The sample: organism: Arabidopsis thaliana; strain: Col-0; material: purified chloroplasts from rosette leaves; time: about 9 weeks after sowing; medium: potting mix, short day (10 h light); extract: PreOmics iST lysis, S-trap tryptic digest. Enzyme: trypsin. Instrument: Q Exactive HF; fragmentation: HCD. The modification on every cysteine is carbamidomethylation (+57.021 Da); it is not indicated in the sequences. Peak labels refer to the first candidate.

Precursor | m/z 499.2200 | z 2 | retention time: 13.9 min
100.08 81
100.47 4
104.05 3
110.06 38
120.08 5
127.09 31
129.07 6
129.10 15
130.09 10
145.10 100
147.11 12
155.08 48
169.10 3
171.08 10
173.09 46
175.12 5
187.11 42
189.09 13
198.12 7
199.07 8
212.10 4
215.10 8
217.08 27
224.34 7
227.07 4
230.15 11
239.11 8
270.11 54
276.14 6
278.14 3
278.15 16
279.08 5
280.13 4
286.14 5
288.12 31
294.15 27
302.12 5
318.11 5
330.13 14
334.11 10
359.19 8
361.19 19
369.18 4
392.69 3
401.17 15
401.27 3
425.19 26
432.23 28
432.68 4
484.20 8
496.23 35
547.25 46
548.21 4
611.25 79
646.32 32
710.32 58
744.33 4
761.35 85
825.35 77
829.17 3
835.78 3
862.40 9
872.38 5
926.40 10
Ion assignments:
* 145.10 = a2
* 761.35 = y7-CH4SO
* 611.25 = y5
* 825.35 = y7
* 710.32 = y6
* 270.11 = b3-H2O
* 155.08 = b2-H2O
* 173.09 = b2
* 547.25 = y5-CH4SO
* 187.11 = internal DV-CO
* 496.23 = y4
* 646.32 = y6-CH4SO
* 288.12 = b3
* 432.23 = y4-CH4SO
* 294.15 = y2
* 217.08 = internal TD
* 425.19 = y3
* 361.19 = y3-CH4SO
* 129.10 = y1-H2O
* 401.17 = internal DVDA
* 330.13 = internal DVD
* 189.09 = internal TD-CO
* 147.11 = y1
* 230.15 = y2-CH4SO
* 130.09 = y1-NH3
* 926.40 = y8
* 862.40 = y8-CH4SO
* 215.10 = internal DV
* 199.07 = internal TD-H2O
* 484.20 = b5-H2O
* 276.14 = y2-H2O
* 318.11 = internal DAM
* 286.14 = internal VDA
* 279.08 = internal MM(ox)
* 369.18 = b4-H2O
* 104.05 = imm(M)
Plausible peptides:
1. ATDVDAMM(ox)K: 0.90
2. ATDVDAM(ox)MK: 0.10
Localization is not certain.
Molecular formula: C39H68N10O16S2; Precursor error: -0.2 ppm; Backbone bonds with an ion: 8 of 8; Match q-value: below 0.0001